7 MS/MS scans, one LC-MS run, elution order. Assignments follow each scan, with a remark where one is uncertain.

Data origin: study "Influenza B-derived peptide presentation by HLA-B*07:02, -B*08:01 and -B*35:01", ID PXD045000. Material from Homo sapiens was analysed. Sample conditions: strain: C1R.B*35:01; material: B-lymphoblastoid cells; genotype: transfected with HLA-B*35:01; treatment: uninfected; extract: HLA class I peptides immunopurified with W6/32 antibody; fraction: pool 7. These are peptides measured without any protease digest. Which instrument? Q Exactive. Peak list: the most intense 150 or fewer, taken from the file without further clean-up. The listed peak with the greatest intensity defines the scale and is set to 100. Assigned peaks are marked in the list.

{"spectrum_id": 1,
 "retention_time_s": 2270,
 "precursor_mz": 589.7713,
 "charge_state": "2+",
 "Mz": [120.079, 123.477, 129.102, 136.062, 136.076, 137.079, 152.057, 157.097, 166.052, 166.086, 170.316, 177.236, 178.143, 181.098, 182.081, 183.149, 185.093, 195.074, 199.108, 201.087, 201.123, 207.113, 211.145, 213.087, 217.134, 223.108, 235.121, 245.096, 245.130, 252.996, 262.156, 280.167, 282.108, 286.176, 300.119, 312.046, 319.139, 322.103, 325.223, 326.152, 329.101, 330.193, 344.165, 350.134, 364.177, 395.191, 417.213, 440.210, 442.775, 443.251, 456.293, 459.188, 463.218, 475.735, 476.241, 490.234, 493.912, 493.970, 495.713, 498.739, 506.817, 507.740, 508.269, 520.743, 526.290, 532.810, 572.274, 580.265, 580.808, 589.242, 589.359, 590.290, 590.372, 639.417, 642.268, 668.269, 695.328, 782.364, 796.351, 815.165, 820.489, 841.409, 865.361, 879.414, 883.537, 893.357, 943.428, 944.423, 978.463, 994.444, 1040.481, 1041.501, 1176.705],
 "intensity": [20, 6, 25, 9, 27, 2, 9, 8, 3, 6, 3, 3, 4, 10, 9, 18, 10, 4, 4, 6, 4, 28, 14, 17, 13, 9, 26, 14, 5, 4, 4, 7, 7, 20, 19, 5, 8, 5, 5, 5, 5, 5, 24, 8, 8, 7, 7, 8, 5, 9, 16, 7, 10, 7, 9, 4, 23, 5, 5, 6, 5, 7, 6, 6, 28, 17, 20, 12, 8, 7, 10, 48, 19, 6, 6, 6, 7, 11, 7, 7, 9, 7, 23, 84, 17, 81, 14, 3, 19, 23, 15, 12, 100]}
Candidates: unknown

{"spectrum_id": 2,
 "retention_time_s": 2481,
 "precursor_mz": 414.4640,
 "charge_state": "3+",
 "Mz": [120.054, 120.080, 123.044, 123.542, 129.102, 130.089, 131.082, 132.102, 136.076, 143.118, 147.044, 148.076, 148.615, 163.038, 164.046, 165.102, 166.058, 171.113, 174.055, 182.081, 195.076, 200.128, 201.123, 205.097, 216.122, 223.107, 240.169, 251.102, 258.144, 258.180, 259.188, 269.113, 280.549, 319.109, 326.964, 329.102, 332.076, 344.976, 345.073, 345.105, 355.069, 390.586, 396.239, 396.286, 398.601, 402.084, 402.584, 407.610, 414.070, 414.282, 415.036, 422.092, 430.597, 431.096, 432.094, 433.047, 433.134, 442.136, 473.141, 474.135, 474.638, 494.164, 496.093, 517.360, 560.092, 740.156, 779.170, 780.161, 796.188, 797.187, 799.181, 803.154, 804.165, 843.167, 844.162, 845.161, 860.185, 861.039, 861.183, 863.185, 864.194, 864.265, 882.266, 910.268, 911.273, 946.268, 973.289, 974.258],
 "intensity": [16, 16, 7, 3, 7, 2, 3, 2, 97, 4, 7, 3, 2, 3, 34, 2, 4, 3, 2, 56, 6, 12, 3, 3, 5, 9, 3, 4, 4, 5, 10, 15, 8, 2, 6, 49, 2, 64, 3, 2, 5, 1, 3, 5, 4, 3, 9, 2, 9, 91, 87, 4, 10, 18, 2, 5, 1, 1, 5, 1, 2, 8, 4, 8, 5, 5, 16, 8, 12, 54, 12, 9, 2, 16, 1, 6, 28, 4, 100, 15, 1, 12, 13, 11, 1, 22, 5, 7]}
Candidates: no reliable match

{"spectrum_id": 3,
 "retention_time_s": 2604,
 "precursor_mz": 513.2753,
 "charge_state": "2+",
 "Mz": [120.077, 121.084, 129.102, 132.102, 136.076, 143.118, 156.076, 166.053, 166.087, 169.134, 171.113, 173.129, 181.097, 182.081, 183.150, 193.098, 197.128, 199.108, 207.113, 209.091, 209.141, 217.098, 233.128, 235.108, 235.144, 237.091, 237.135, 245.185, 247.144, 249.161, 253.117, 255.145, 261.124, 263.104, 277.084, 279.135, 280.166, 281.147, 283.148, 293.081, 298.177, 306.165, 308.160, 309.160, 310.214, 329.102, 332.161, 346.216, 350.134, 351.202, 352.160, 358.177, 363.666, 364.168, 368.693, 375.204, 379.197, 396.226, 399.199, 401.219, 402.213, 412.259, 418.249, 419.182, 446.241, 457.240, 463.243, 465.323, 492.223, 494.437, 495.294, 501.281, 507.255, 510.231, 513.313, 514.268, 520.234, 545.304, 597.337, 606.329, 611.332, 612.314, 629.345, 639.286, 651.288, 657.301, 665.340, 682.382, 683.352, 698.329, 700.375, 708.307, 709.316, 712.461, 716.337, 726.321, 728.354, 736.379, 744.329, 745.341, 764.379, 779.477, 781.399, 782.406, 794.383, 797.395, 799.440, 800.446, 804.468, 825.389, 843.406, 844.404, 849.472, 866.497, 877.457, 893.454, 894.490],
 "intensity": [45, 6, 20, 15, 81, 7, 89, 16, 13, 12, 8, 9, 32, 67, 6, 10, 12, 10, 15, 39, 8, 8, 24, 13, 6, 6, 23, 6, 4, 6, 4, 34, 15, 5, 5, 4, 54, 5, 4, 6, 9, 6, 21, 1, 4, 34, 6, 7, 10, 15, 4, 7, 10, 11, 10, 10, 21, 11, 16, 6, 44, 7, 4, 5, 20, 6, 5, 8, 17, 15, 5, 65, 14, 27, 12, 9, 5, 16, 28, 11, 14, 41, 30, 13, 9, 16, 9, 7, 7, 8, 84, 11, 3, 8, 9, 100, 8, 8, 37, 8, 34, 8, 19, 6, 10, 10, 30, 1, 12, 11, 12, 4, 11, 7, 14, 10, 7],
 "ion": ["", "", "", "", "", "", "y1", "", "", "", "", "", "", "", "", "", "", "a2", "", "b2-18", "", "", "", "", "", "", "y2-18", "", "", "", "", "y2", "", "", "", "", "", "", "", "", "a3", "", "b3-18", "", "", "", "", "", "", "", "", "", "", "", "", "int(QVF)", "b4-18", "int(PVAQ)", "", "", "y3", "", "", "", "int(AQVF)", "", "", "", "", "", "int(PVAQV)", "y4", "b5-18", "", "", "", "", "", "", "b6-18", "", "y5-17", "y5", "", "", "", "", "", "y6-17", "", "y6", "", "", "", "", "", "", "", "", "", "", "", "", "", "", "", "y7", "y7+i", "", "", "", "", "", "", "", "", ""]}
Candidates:
- EPVAQVFVH, probability 99%
Mods: none; Molecular formula: C48H72N12O13; Calculated monoisotopic mass: 1024.5342 Da; Precursor mass error: +1.8 ppm; Order not fixed by the main ion series: E1-P2

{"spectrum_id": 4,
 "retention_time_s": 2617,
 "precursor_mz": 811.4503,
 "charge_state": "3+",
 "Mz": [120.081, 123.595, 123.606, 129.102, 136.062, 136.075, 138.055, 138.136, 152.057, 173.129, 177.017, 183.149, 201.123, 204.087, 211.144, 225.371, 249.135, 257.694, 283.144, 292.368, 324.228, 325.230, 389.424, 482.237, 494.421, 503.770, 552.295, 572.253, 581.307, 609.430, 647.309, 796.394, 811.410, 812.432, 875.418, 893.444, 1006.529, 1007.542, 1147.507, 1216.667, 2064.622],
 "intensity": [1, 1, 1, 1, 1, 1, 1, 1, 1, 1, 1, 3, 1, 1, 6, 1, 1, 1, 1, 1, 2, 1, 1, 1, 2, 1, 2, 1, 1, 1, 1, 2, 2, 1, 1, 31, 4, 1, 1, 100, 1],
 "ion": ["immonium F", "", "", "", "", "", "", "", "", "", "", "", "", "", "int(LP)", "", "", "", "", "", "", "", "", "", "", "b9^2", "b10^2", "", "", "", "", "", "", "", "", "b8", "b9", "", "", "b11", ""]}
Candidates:
- GTSPKREHLPLAVGIAFFLMTF, probability 60%

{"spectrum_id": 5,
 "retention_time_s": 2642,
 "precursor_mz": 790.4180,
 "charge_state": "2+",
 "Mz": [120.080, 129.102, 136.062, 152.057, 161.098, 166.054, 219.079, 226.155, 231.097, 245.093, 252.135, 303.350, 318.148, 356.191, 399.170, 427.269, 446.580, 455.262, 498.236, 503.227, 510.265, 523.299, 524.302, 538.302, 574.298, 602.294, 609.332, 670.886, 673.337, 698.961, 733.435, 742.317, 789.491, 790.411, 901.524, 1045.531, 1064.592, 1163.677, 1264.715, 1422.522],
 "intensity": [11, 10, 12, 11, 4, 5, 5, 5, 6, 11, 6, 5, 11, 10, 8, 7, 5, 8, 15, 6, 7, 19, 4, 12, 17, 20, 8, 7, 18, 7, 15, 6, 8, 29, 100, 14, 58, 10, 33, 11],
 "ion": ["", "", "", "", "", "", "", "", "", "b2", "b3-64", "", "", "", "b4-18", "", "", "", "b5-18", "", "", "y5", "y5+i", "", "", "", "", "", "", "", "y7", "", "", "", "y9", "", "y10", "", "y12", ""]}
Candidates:
- M(+15.99)PATVYPAPIPPPRG, probability 99%
Mods: oxidation on M1; Molecular formula: C73H114N18O19S; Calculated monoisotopic mass: 1578.8228 Da; Precursor mass error: -0.9 ppm; Order not fixed by the main ion series: M1-P2, T4-V5, P7-A8, P9-I10, P11-G15

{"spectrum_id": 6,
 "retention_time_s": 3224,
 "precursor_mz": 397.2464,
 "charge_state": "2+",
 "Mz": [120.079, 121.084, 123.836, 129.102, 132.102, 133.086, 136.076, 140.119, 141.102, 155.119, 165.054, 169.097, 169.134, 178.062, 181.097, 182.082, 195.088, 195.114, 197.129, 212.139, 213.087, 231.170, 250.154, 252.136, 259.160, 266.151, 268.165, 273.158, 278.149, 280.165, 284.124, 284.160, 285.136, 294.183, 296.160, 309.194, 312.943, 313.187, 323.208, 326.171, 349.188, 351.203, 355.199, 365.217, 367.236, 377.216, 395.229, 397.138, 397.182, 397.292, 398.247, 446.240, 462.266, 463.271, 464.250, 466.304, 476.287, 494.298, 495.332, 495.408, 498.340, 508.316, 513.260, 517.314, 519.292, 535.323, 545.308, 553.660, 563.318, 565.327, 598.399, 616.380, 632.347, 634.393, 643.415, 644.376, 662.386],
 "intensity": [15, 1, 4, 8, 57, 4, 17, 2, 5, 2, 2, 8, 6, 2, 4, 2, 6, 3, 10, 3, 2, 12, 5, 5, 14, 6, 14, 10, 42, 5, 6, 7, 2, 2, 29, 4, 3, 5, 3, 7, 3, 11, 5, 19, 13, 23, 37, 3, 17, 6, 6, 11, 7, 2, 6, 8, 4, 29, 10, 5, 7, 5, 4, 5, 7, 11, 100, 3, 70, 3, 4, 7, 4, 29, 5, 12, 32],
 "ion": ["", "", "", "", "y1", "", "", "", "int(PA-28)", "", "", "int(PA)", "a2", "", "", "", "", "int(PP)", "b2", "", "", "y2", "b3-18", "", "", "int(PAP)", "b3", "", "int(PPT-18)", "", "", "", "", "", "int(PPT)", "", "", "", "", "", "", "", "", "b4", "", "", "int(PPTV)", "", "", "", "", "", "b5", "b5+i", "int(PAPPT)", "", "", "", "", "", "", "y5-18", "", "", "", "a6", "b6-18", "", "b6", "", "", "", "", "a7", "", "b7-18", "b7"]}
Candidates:
- VPAPPTVL, probability 85%
Mods: none; Molecular formula: C38H64N8O10; Calculated monoisotopic mass: 792.4745 Da; Precursor mass error: +4.7 ppm; Order not fixed by the main ion series: V1-P2

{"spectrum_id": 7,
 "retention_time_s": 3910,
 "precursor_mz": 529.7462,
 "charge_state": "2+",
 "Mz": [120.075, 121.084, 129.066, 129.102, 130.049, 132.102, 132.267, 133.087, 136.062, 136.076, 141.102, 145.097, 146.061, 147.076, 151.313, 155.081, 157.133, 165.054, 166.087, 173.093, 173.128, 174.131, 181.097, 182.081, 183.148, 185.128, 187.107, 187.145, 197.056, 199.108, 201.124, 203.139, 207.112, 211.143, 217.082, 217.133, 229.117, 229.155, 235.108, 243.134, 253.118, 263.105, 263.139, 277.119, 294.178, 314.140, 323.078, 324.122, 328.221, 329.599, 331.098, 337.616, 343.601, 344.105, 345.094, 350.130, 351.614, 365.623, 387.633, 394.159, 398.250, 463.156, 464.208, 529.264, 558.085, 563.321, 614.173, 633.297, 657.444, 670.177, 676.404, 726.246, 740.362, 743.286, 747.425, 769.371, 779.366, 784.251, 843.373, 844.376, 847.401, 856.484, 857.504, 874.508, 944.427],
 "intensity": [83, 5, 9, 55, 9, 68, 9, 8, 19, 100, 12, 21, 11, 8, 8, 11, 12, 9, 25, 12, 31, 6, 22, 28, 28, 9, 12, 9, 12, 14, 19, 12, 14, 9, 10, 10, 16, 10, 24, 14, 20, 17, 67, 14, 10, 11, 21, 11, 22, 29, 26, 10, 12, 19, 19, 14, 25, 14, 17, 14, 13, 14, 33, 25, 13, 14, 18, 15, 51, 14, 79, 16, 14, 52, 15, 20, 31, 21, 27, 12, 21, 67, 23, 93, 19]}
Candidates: no peptide assigned